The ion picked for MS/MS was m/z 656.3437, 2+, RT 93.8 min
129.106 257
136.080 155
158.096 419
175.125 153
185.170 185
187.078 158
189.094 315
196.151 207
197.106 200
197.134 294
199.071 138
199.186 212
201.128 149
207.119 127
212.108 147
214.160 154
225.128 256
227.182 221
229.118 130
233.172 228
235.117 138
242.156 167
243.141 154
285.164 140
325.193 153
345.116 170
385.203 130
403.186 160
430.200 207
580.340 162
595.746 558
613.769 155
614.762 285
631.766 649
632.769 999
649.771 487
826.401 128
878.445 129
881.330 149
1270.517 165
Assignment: QIEFTEFLER - 60%
Matched peaks:
129.106 257 none
136.080 155 none
158.096 419 y1-NH3
175.125 153 y1
185.170 185 none
187.078 158 none
189.094 315 none
196.151 207 none
197.106 200 none
197.134 294 none
199.071 138 none
199.186 212 none
201.128 149 none
207.119 127 none
212.108 147 none
214.160 154 a2
225.128 256 b2-NH3
227.182 221 none
229.118 130 none
233.172 228 none
235.117 138 none
242.156 167 b2
243.141 154 none
285.164 140 none
325.193 153 none
345.116 170 none
385.203 130 none
403.186 160 none
430.200 207 none
580.340 162 none
595.746 558 none
613.769 155 none
614.762 285 none
631.766 649 none
632.769 999 none
649.771 487 none
826.401 128 none
878.445 129 none
881.330 149 none
1270.517 165 none

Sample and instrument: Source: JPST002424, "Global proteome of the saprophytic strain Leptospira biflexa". Recorded for this sample: organism: Leptospira biflexa; strain: serovar Patoc strain Patoc 1 (Paris); fraction: gel section 9. Cleavage enzyme: trypsin. Acquisition was done on Q Exactive.